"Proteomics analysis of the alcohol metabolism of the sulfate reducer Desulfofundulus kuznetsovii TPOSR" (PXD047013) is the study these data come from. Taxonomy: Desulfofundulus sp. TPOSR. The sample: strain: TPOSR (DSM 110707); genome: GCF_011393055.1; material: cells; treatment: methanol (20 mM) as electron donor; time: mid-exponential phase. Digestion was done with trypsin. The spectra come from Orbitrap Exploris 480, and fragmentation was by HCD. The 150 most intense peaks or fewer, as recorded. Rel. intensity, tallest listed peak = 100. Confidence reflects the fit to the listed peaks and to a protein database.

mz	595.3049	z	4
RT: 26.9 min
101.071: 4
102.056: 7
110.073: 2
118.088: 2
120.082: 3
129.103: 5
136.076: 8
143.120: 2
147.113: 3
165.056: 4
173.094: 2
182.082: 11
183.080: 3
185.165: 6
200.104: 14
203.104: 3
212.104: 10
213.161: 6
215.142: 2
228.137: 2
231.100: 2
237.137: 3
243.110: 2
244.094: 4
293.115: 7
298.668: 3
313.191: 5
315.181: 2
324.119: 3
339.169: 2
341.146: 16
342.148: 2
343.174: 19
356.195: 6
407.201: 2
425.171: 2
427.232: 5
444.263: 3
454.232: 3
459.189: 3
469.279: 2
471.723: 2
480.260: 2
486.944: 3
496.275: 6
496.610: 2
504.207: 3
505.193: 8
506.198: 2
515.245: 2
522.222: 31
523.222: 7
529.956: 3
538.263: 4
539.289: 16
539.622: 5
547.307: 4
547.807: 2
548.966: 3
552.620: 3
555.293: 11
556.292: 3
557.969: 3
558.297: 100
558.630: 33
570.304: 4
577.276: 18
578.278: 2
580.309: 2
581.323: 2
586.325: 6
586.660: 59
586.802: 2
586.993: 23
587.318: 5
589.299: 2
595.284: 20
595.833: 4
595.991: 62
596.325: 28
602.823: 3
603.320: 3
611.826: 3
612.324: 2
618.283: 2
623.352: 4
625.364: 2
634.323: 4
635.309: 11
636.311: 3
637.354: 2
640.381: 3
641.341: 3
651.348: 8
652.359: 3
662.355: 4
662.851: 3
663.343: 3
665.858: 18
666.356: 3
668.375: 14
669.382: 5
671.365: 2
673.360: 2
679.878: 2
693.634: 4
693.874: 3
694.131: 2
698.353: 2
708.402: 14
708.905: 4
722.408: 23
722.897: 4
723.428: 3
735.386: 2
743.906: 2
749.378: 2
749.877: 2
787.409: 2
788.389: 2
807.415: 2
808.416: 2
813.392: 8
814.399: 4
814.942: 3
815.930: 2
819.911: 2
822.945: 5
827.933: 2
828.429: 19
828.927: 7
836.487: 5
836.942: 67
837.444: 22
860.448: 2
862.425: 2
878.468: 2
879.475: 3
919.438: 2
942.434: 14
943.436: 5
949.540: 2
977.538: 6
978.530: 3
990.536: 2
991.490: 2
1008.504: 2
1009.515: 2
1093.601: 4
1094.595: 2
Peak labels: 722.408 y6, 942.434 b10, 813.392 b9, 102.056 imm E, 943.436 b10 13C, 313.191 y5++, 129.103 y1-H2O, 101.071 a2, 244.094 b3, 662.355 y12++, 570.304 b6, 814.399 b9 13C, 547.307 y10++, 1093.601 y10, 662.851 y12++ 13C, 641.341 b7, 147.113 y1, 603.320 y11-NH3++, 602.823 y11-H2O++, 611.826 y11++, 547.807 y10++ 13C, 407.201 b9++, 612.324 y11++ 13C, 110.073 imm H, 949.540 y8, 1094.595 y10 13C, 471.723 b10++, 698.353 b8, 625.364 y5, 860.448 y16-H2O++
Top candidate: AGDRVAAGDELTEGSINPHDLLK (confidence 90%)
Elemental formula: C100H164N30O37
Calculated mass: 2377.1874 Da
Matched intensity: 12%
Bond coverage: 13 of 22
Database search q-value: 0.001
Protein: DNA-directed RNA polymerase subunit beta' (rpoC, A0A1M6LZ86)
Specificity: one end was not made by the enzyme
Residues the ladder does not order: A1-D3, R4-A6, G14-S15, I16-N17, H19-L22